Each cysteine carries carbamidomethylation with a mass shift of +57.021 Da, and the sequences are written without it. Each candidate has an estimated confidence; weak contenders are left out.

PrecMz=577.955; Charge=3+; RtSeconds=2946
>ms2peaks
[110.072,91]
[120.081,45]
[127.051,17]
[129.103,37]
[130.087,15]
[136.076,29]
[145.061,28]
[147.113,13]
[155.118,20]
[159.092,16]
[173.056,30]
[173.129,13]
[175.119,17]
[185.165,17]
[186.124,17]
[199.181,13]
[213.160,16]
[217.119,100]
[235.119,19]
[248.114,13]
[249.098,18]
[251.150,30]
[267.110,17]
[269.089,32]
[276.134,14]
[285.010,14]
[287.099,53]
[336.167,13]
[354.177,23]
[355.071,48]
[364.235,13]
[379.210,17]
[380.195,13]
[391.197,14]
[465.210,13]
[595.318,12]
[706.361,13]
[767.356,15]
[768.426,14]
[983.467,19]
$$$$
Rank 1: DGNVLLHEMQIQHPT (good)
Modifications: none
Formula: C74H118N22O24S
Monoisotopic mass: 1730.8410 Da
Matched intensity: 59%
Bond coverage: 6 of 14
Protein match: T-complex protein 1 subunit zeta (CCT6A, P40227)
Neutral mass: 1730.843 Da
Order taken from the database: D1-G2, V4-H7, E8-Q10, I11-Q12, P14-T15
Peak annotations: 110.072 immonium H, 145.061 a(2), 173.056 b(2), 185.165 internal-VL-CO, 213.160 internal-VL, 217.119 y(2), 235.119 internal-HP, 249.098 internal-HE-H2O, 251.150 internal-LH, 267.110 internal-HE, 269.089 b(3)-H2O, 287.099 b(3), 336.167 y(3)-H2O, 354.177 y(3), 364.235 internal-LLH, 379.210 internal-IQH, 380.195 internal-LHE, 465.210 y(4)-NH3, 595.318 y(5), 983.467 y(8)

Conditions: Material from Homo sapiens was analysed. The peptide ions were fragmented by HCD.